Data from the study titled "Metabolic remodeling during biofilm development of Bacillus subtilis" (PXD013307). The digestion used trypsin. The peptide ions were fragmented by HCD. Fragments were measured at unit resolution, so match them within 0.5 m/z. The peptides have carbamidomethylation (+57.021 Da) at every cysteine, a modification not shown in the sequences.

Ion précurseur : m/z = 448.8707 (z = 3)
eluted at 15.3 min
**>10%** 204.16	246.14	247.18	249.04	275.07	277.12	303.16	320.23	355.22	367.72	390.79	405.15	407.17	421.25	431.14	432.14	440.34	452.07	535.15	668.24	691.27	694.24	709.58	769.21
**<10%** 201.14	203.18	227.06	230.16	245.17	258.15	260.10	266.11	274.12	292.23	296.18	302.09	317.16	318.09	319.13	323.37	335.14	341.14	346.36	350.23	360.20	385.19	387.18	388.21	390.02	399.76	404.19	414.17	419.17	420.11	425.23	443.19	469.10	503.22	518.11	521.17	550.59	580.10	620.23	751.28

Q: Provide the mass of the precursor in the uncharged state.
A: First m/z − 1.00728, then × 3: 1343.590 Da.

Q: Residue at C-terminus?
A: R = arginine.

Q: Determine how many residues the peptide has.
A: Residue count: 11.

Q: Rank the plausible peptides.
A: HQDAQETQMTR [95%]

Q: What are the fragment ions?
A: {"204.16": "y3++", "249.04": "b2-NH3+", "266.11": "b2+", "355.22": "b6++", "407.17": "y3+", "452.07": "b4+", "535.15": "y4+ or b9++", "580.10": "b5+", "691.27": "b6-H2O+"}